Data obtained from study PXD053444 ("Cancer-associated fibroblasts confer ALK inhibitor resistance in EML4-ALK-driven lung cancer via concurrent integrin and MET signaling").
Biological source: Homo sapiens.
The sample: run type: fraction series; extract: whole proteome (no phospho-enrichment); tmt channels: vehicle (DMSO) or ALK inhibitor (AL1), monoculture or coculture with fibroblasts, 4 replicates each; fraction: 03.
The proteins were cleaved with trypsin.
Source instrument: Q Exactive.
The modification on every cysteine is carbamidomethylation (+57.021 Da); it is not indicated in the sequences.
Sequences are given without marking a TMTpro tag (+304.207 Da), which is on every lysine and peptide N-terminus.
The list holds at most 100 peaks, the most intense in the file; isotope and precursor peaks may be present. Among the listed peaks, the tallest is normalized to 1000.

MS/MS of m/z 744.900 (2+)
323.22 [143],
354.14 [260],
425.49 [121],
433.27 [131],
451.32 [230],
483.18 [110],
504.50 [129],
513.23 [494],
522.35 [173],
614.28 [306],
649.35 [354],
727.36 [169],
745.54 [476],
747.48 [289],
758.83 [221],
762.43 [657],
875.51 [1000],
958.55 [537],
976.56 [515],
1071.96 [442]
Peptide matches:
- QDTILTHDEL (very strong)
Chemical formula: C58[13C]7H106N14[15N]2O23
Theoretical neutral mass: 1487.7792 Da
Explained intensity: 67%
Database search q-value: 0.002
Protein match: UDP-glucose:glycoprotein glucosyltransferase 2 (UGGT2, Q9NYU1)
Species: Homo sapiens
Observed mass: 1487.785 Da
Peak assignments:
| m/z | ion |
|---|---|
| 513.23 | y4 |
| 614.28 | y5 +T |
| 727.36 | y6 +L |
| 433.27 | b1 +Q |
| 649.35 | b3 +DT |
| 762.43 | b4 +I |
| 875.51 | b5 +L |
| 976.56 | b6 +T |
| 958.55 | b6-H2O |
| 354.14 | internal THD |
| 483.18 | internal THDE |